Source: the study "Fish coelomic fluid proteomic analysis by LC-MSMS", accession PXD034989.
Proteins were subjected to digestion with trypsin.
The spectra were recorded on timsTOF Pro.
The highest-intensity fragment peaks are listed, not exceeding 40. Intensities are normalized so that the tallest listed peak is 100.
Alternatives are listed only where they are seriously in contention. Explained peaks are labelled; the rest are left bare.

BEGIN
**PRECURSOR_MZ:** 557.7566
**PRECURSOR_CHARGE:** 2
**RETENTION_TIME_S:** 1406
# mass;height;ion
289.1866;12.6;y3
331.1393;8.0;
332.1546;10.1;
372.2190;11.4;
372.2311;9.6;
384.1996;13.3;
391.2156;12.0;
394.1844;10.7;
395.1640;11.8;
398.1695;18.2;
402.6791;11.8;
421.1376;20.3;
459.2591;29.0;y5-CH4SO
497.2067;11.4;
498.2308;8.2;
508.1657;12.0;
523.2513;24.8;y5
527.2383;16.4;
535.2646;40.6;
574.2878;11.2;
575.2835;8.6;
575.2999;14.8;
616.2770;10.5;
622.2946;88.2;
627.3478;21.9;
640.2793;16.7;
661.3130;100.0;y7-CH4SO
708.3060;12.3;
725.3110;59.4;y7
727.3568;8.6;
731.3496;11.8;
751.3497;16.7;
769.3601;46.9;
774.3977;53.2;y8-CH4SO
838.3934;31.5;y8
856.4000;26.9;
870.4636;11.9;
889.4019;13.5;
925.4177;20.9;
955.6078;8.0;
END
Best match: EFLSDSM(+15.99)AAK - 90%
Formula: C47H75N11O18S; Calculated monoisotopic mass: 1113.5012 Da; Error: -2.3 ppm; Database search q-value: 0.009; Residues the ladder does not order: E1-F2, S4-D5, S6-M7, A8-K10